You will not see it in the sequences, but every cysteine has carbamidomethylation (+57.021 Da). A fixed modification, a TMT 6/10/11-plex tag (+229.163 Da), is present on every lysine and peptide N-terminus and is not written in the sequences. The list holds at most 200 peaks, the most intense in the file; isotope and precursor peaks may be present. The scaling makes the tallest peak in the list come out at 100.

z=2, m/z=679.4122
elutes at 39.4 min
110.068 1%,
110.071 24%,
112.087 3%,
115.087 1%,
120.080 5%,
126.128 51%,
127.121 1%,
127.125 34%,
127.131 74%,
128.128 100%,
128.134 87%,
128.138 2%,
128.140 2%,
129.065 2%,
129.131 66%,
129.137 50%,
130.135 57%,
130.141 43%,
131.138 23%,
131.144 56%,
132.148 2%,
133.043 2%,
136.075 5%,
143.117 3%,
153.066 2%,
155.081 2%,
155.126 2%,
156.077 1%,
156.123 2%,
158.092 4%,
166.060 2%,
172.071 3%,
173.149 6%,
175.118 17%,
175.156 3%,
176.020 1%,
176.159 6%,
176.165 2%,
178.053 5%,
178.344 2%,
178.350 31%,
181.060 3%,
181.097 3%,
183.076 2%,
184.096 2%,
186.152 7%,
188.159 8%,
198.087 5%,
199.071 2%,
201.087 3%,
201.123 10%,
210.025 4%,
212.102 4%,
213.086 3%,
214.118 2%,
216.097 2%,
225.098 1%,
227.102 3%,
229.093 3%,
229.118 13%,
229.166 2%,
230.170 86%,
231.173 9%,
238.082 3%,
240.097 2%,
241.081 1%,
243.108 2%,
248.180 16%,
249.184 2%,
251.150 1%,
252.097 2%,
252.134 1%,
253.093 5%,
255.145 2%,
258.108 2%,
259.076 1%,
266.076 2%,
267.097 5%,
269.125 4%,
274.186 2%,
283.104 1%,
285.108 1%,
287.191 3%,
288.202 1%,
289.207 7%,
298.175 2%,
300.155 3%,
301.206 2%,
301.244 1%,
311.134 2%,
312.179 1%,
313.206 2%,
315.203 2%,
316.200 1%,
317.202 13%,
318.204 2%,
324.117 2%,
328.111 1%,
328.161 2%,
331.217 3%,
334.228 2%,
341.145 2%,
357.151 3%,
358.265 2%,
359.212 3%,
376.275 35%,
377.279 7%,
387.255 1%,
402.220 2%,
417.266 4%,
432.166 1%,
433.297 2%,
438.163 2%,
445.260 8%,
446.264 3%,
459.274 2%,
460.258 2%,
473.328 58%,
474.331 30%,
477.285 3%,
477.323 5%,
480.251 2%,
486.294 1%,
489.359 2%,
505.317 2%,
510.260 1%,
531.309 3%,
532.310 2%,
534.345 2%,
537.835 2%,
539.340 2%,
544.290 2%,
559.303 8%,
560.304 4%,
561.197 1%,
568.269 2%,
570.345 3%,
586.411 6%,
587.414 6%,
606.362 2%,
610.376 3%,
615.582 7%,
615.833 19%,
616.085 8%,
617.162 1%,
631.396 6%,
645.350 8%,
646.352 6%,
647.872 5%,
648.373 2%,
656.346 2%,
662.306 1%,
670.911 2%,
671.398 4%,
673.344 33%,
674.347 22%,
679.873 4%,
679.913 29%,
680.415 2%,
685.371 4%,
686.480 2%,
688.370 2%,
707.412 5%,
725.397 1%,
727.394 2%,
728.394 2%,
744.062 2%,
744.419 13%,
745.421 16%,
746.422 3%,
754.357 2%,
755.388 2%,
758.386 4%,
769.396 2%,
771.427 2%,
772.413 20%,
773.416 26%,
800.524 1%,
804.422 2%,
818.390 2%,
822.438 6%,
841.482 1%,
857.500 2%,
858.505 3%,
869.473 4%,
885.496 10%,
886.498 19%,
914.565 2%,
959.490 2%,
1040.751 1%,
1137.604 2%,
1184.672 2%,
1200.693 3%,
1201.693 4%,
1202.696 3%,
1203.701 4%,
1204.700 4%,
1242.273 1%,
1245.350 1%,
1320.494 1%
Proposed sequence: SQNNVLPK (98%)
Mods: only the fixed ones
Calculated monoisotopic mass: 1356.8131 Da
Mass error: -2.4 ppm
Intensity explained: 64%
Cleavages seen: 7 of 7
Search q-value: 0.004
Fragment annotation:
reporter ion 126.128
reporter ion 127.121
reporter ion 127.125
reporter ion 127.131
reporter ion 128.128
reporter ion 128.134
reporter ion 128.138
reporter ion 128.140
reporter ion 129.131
reporter ion 129.137
reporter ion 130.135
reporter ion 130.141
reporter ion 131.138
reporter ion 131.144
reporter ion iso1 132.148
intact tag 230.170
intact tag iso1 231.173
a1 289.207
b1 317.202
b1 iso1 318.204
int NNV 328.161
int QNN 357.151
y1-H2O 358.265
y1 376.275
y1 iso1 377.279
a2 417.266
b2 445.260
b2 iso1 446.264
y2 473.328
y2 iso1 474.331
a3 531.309
b3 559.303
b3 iso1 560.304
y3 586.411
a4 645.350
a4 iso1 646.352
b4 673.344
b4 iso1 674.347
a5 744.419
b5-NH3 755.388
b5 772.413
a6 857.500
b6 885.496

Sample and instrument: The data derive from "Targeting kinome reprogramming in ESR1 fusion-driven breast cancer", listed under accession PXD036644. Organisms in this study: Homo sapiens and Mus musculus. Sample details: material: patient-derived xenograft tumor; clinical group: ER-positive breast cancer; fraction: 05. The protein sample was treated with trypsin for digestion. How were the spectra acquired? On LTQ Orbitrap, using HCD.